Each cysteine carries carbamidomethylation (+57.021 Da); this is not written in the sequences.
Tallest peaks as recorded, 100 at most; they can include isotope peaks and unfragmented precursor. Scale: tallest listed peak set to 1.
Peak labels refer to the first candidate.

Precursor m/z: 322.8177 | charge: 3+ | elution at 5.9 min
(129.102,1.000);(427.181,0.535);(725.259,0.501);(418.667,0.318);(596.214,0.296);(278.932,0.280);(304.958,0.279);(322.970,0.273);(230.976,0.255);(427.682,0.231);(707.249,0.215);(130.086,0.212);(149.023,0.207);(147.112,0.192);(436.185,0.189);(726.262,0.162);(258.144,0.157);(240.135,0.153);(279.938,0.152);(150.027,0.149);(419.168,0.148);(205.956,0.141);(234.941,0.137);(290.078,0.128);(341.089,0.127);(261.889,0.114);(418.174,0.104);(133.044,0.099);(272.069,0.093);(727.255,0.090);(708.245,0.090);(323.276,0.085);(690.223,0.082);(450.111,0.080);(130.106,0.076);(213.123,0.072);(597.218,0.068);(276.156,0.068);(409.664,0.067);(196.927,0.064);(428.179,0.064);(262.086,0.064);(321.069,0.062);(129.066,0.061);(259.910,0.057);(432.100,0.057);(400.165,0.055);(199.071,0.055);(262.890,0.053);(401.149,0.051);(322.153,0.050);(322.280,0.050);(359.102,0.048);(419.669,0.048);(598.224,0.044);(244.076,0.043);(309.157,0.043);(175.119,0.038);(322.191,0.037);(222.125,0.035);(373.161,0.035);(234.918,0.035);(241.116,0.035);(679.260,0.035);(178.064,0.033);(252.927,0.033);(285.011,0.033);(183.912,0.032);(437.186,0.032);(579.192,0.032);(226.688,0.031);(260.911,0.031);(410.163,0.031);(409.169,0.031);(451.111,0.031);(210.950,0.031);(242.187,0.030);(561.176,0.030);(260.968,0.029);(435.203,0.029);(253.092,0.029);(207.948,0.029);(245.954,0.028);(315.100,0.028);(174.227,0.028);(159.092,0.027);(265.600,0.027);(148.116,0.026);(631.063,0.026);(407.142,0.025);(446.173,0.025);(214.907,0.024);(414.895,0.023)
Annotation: 129.102 y(1)-H2O+; 130.086 y(1)-NH3+; 130.106 y(1)-H2O+ 13C; 133.044 imm(C(cam)); 147.112 y(1)+; 148.116 y(1)+ 13C; 242.187 b(2)+; 258.144 y(2)-H2O+; 276.156 y(2)+; 418.174 y(3)-H2O+; 418.667 y(6)-NH3++; 419.168 y(6)-NH3++ 13C; 419.669 y(6)-NH3++ 13C2; 427.181 y(6)++; 427.682 y(6)++ 13C; 428.179 y(6)++ 13C2; 432.100 internal ECC-H2O; 436.185 y(3)+; 437.186 y(3)+ 13C; 450.111 internal ECC; 451.111 internal ECC 13C; 579.192 y(4)-NH3+; 596.214 y(4)+; 597.218 y(4)+ 13C; 598.224 y(4)+ 13C2; 707.249 y(5)-H2O+; 725.259 y(5)+; 726.262 y(5)+ 13C
Call: LKECCEK - 50% / IKECCEK - 50%
Measured neutral mass: 965.431 Da

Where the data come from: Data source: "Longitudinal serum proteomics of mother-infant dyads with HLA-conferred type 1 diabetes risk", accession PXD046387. organism=Homo sapiens. Experimental condition: material: serum; clinical group: HLA-conferred type 1 diabetes risk; time: time of delivery. Protein cleavage by trypsin. Spectra were recorded on Q Exactive HF using HCD fragmentation.